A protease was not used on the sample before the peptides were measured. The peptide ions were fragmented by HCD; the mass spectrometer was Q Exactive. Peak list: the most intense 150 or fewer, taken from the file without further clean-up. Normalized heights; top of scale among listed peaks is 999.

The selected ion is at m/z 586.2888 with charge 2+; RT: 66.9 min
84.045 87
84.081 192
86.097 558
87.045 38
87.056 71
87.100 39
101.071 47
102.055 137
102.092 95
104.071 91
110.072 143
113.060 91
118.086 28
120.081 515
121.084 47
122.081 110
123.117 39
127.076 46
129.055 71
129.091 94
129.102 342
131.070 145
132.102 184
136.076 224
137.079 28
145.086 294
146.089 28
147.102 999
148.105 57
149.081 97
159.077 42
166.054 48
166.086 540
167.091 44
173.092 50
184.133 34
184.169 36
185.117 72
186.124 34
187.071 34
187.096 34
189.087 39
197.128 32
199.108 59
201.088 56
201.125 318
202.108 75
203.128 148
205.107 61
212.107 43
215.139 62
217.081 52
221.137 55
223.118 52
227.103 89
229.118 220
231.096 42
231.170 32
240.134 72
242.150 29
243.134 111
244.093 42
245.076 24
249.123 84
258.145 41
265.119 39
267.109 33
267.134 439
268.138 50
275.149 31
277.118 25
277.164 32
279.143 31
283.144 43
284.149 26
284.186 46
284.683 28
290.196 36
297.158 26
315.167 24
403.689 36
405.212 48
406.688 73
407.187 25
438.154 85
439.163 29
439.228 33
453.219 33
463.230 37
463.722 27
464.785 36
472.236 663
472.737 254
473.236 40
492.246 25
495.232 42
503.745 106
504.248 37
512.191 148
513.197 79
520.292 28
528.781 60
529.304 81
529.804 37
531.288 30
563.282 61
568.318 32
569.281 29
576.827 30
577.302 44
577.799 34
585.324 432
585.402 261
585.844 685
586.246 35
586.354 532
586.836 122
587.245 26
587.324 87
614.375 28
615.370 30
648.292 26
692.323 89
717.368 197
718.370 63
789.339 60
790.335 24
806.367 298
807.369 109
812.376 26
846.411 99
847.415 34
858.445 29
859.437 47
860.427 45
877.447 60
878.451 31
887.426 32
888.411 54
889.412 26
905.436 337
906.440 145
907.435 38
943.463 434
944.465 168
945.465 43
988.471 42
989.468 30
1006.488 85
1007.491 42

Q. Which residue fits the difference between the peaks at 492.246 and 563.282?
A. A gap of 71.036 fits alanine (A), residue mass 71.037.

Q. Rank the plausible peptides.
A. KEFSAENVTF 0.90

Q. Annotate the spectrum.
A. imm. E-H2O 84.045 | imm. K-NH3 84.081 | imm. N 87.056 | imm. E 102.055 | imm. F 120.081 | imm. F 13C 121.084 | y1 166.086 | y1 13C 167.091 | b2-H2O 240.134 | y2-H2O 249.123 | b2 258.145 | y2 267.134 | y2 13C 268.138 | NVT-H2O internal 297.158 | NVT internal 315.167 | b7²⁺ 403.689 | b3 405.212 | b8²⁺ 453.219 | b4 492.246 | b9-NH3²⁺ 495.232 | b9²⁺ 503.745 | b9²⁺ 13C 504.248 | b5 563.282 | b6 692.323 | b7-NH3 789.339 | b7 806.367 | b7 13C 807.369 | b8-H2O 887.426 | b8-NH3 888.411 | b8-NH3 13C 889.412 | b8 905.436 | b8 13C 906.440 | b8 13C2 907.435 | b9-H2O 988.471 | b9-H2O 13C 989.468 | b9 1006.488 | b9 13C 1007.491

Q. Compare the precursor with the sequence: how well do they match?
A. A theoretical m/z of 586.2851 puts the error at +6.3 ppm.

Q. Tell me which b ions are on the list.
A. b2, b3, b4, b5, b6, b7, b8 and b9.

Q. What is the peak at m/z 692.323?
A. The peak at m/z 692.323 is assigned to b6, which represents the first 6 residues (KEFSAE), charge 1+.

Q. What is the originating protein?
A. Regulator of G-protein signaling 14 (RGS14, O43566), residues 87 to 96.